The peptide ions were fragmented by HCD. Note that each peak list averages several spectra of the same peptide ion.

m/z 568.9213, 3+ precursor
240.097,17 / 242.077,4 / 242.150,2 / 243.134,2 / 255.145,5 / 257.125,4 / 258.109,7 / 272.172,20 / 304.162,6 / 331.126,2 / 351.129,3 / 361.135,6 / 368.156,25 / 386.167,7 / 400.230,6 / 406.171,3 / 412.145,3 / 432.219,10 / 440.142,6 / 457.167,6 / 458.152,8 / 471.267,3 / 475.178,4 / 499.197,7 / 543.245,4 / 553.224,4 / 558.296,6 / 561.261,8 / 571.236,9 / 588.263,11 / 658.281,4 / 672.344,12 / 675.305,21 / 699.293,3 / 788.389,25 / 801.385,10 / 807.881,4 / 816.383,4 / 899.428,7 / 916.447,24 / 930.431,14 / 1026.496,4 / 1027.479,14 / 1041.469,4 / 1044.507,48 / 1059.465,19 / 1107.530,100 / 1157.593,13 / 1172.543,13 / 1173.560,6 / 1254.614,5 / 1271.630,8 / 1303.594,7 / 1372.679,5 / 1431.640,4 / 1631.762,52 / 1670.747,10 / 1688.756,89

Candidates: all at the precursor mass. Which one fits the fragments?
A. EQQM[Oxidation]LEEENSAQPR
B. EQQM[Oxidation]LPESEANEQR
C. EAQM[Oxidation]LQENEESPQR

Best fit: A
Looking at matched b and y ions, we get 11 for A, 5 for B and 1 for C.

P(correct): 99%
Fragment ions:
b2-H2O	240.097
y2-NH3	255.145
b2	258.109
y2	272.172
internal ENS	331.126
b3-H2O	368.156
b3	386.167
y3	400.230
y4	471.267
y5	558.296
y6	672.344
y7	801.385
y8	930.431
y9-H2O	1041.469
y9	1059.465
y10	1172.543
y10 iso1	1173.560